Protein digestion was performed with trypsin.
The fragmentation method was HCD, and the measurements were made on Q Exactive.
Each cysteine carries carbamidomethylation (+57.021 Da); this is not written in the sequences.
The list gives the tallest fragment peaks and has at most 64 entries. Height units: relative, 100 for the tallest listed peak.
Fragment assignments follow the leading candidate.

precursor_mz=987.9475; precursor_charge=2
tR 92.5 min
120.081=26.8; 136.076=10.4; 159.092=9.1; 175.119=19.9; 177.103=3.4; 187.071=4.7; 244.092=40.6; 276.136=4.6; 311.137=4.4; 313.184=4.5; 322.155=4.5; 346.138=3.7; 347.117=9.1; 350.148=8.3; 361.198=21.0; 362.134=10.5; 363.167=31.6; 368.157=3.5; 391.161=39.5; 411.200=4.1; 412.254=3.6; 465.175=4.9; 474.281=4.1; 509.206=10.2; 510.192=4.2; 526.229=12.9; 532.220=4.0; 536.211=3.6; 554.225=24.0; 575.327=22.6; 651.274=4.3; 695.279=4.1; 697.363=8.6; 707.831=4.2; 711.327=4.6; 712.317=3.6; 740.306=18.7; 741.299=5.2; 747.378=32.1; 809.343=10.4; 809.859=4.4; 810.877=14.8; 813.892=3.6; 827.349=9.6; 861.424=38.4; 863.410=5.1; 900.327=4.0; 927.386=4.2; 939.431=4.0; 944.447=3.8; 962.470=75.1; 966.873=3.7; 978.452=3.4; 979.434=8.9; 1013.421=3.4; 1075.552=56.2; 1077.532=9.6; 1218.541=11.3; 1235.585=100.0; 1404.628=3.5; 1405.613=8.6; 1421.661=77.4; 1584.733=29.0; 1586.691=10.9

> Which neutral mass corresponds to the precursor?
The calculation (m/z − 1.00728) × 2 returns 1973.880 Da.

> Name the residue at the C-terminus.
Arginine [R].

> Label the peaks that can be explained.
y1 175.119; y2 361.198; y3 474.281; y4 575.327; y6 747.378; y7 861.424; y8 962.470; y9 1075.552; y10 1235.585; y11 1421.661; y11²⁺ 711.327; y12 1584.733; b2 187.071; b3 244.092; b4 391.161; b5 554.225; b6 740.306; b7 900.327; b8 1013.421; y8-H2O 944.447; y10-NH3 1218.541; y11-NH3 1404.628; b5-H2O 536.211; a4 363.167; a5 526.229; parent-NH3²⁺ 979.434; AGF internal 276.136; FY internal 311.137; YW-CO internal 322.155; WC internal 347.117; YW internal 350.148; GFY internal 368.157; immonium F 120.081; immonium Y 136.076; immonium W 159.092

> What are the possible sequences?
DAGFYWCLTNGDTLWR
Match probability: 0.99

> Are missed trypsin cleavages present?
No missed cleavages.

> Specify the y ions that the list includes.
y1, y2, y3, y4, y6, y7, y8, y9, y10, y11 and y12.

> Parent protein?
Polymeric immunoglobulin receptor (PIGR, P01833), residues 435 to 450.